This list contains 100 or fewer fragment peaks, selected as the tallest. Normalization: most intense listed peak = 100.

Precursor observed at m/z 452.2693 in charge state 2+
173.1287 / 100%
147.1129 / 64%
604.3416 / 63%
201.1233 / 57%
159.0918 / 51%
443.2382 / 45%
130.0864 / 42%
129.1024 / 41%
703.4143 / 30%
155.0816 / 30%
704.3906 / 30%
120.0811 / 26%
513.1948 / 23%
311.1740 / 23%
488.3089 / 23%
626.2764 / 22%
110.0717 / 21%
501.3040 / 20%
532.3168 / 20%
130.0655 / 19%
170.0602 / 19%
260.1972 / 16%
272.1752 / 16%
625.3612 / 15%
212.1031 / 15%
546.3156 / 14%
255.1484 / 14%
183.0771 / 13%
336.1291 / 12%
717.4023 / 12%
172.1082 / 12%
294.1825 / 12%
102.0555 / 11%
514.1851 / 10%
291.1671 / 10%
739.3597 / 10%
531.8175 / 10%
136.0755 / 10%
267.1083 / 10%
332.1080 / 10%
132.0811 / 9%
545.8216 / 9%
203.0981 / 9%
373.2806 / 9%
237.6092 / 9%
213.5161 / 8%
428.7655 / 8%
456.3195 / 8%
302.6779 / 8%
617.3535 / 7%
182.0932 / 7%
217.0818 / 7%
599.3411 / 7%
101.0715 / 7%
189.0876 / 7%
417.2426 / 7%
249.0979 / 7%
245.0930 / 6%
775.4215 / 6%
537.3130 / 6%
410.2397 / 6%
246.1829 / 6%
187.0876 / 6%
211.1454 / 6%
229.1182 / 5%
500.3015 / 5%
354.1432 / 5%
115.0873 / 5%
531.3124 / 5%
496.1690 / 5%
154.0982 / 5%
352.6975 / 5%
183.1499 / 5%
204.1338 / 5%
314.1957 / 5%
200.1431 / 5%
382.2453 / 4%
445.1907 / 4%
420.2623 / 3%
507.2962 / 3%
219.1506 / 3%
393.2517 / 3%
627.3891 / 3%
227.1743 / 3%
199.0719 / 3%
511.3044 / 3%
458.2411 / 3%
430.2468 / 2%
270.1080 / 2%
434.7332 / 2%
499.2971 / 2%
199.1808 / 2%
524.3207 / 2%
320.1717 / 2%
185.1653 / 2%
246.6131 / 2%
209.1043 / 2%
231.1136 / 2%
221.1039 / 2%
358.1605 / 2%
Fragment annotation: y1 147.1129, y2 294.1825, y3 393.2517, y4 507.2962, y5 604.3416, y5²⁺ 302.6779, y6 703.4143, b2 201.1233, y1-H2O 129.1024, y1-NH3 130.0864, a2 173.1287, internal VPN 311.1740, internal VPNV 410.2397, internal PNVF 458.2411, F immonium 120.0811
Suggested sequence: SIVPNVFK 99%
Modified residues: none; Elemental formula: C43H70N10O11; Monoisotopic mass: 902.5226 Da; Explained intensity: 37%; Cleavages seen: 6 of 7; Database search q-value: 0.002; Neutral mass: 902.524 Da

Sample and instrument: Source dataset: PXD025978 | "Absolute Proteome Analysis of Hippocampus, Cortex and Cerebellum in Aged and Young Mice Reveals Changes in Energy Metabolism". The sample was prepared from Mus musculus. The sample: strain: C57BL/10J; extract: SDS lysate, MED FASP LysC and trypsin digest. The proteins were cleaved with trypsin. The instrument was Q Exactive HF, and the fragmentation method was HCD.